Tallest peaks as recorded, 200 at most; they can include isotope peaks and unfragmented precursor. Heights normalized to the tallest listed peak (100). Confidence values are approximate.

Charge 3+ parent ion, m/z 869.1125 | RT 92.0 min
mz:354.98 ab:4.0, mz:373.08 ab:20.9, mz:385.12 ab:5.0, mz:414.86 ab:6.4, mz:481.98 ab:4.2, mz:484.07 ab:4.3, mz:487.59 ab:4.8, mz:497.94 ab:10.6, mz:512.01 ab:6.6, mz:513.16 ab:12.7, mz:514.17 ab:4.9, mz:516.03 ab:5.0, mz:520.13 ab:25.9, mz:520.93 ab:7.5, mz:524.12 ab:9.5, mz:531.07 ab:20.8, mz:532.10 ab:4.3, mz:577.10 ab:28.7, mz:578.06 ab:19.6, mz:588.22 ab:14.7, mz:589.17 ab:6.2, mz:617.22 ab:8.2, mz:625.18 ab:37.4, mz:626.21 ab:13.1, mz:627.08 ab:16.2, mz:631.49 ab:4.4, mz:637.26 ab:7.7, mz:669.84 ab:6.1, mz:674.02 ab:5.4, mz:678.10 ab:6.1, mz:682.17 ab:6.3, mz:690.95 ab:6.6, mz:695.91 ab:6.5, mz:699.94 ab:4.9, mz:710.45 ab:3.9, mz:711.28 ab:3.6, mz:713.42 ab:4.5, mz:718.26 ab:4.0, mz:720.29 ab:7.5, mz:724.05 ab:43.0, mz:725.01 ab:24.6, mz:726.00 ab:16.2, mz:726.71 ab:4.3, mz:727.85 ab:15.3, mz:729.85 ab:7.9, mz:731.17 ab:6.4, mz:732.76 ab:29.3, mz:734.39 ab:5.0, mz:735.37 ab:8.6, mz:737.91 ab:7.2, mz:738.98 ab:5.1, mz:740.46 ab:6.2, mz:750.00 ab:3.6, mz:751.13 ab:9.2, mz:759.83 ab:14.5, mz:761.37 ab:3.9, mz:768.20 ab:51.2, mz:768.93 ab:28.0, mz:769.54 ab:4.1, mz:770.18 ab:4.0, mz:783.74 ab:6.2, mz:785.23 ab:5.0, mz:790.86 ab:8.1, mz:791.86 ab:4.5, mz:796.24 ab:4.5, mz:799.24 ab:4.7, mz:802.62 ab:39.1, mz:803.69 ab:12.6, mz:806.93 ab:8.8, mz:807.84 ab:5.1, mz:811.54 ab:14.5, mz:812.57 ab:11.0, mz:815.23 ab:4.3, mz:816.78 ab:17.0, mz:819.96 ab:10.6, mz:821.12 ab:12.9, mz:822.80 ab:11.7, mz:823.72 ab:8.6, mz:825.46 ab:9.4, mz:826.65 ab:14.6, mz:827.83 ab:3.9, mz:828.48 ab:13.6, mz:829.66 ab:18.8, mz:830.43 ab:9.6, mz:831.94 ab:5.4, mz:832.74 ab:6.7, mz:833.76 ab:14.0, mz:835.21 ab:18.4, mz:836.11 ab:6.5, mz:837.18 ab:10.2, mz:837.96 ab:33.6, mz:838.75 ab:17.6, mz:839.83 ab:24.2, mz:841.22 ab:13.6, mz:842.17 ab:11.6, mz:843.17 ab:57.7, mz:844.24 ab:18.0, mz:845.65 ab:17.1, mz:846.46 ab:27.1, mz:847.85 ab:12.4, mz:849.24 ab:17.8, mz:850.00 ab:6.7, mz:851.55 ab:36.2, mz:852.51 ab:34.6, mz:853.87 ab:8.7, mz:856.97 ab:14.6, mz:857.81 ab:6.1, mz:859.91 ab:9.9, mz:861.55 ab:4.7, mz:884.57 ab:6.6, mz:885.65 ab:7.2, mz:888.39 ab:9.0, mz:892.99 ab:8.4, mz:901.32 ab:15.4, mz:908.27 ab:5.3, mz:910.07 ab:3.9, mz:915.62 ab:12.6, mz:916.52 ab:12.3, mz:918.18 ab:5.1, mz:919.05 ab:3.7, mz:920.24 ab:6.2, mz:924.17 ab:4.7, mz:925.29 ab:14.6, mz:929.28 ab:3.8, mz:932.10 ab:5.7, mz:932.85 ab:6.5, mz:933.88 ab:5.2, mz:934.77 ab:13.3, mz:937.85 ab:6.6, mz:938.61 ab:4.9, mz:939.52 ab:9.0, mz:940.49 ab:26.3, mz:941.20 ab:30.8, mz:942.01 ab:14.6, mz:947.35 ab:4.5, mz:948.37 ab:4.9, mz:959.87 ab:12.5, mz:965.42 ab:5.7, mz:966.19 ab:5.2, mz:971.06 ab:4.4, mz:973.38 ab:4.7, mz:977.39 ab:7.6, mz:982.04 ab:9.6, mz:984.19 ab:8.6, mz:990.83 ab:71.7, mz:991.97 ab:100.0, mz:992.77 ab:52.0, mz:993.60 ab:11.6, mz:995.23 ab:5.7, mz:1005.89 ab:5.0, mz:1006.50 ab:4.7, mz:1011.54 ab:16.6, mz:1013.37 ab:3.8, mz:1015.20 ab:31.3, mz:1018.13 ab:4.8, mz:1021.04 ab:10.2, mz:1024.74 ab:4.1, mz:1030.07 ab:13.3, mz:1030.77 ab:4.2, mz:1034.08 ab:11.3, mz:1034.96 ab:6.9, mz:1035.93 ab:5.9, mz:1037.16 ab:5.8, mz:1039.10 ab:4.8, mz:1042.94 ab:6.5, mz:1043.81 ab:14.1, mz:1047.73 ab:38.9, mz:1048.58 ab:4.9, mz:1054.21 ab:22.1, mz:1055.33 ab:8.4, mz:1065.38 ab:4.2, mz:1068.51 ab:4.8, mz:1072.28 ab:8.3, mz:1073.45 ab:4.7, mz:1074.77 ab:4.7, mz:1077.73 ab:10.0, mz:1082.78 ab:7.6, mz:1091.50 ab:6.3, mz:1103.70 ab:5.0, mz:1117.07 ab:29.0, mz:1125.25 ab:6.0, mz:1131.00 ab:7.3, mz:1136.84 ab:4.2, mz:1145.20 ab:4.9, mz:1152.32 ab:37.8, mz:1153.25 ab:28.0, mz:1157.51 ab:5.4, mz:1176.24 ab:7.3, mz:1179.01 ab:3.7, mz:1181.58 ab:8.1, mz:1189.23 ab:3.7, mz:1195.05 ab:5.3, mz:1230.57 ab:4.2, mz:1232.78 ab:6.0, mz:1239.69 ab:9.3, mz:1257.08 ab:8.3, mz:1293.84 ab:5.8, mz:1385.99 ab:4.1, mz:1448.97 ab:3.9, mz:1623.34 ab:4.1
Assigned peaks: 373.08 y(3); 520.13 y(4); 577.10 y(5); 724.05 y(6); 837.18 y(7); 783.74 y(14)^2; 940.49 y(17)^2; 990.83 y(18)^2; 1047.73 y(19)^2; 512.01 b(5); 941.20 b(18)^2; 1015.20 b(19)^2; 1043.81 b(20)^2; 1117.07 b(21)^2; 625.18 b(6) or b(12)^2; 1152.32 y(21)^2 or b(11); 725.01 y(6)+i
Peptide call: SDVPIITPSELPEADGFIFGFPTR [very high]
Modifications: none
Chemical formula: C121H181N27O37
Calculated monoisotopic mass: 2604.3112 Da
Precursor error: +1.7 ppm
Share of listed intensity explained: 20%
Backbone bonds with an ion: 9 of 23
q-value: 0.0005
Measured neutral mass: 2604.316 Da
Order taken from the database: S1-I5, P8-E10, L11-F17, P22-R24

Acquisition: The digesting enzyme was trypsin. Ions fragmented via CID. The fragment scans are low resolution (about ±0.5 m/z).